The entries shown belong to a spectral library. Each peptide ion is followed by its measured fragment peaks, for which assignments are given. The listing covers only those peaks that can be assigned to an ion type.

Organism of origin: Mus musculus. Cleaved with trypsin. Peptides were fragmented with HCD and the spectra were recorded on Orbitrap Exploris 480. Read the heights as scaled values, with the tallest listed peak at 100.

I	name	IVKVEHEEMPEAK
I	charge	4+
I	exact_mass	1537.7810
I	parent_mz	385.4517
- 110.071 (24) H immonium
- 129.102 (100) y1-H2O
- 130.086 (14) y1-NH3
- 147.113 (20) y1
- 185.165 (17) a2
- 200.139 (16) y2-H2O
- 201.124 (4) y2-NH3
- 213.159 (5) b2
- 218.150 (13) y2
- 222.626 (4) y4^2
- 329.183 (9) y3-H2O
- 418.239 (5) b7^2
- 444.246 (12) y4
- 482.760 (6) b8^2
Posterior probability: 99%

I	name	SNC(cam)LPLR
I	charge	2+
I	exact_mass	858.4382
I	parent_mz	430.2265
- 133.043 (26) C(cam) immonium
- 158.092 (9) y1-NH3
- 175.119 (84) y1
- 185.056 (14) b2-NH3
- 202.082 (27) b2
- 368.229 (19) y3-NH3
- 385.255 (100) y3
- 498.340 (36) y4
Posterior probability: 95%